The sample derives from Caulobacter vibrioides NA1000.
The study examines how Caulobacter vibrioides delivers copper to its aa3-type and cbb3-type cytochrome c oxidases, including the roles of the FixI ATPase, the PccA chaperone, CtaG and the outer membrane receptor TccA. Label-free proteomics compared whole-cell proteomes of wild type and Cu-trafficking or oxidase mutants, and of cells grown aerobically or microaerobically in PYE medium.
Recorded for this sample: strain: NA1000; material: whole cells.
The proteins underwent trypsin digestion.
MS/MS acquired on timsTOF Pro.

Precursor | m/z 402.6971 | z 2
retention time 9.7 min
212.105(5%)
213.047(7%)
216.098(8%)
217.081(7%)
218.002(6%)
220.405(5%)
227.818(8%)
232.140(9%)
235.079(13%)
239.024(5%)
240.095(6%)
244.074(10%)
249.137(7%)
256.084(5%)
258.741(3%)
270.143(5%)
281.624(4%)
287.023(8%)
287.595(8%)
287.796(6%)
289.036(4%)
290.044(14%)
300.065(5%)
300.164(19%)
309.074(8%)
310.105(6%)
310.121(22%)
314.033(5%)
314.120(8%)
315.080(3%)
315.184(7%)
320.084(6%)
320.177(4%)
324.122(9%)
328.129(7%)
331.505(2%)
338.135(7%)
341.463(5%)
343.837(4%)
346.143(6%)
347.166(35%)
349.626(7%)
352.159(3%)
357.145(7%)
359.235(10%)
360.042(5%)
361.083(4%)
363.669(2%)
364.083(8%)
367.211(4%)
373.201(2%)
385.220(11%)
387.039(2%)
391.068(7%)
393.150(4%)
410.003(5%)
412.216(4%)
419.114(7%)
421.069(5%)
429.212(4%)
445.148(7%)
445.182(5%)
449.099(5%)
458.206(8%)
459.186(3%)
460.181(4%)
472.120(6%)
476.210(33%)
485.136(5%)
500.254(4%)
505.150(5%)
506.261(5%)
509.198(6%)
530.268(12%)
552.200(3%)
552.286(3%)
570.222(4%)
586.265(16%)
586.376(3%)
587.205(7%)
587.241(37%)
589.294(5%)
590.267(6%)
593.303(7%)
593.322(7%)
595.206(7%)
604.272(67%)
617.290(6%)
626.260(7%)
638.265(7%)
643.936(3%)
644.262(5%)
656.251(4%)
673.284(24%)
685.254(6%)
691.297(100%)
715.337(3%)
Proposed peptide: LSQEDGR
P(correct): 0.99
PTMs: none | Molecular formula: C31H53N11O14 | Calculated mass: 803.3773 Da | Explained intensity: 39% | Cleavages seen: 5 of 6 | Protein: Glutathione synthetase (gshB, Q9ABS9) | Location: 44-50 | Organism: Caulobacter vibrioides | Neutral mass: 803.380 Da
Labelled peaks: 691.297 = y6, 604.272 = y5, 587.241 = y5-17, 347.166 = y3, 476.210 = y4, 673.284 = y6-18, 586.265 = y5-18, 232.140 = y2, 458.206 = y4-18, 459.186 = y4-17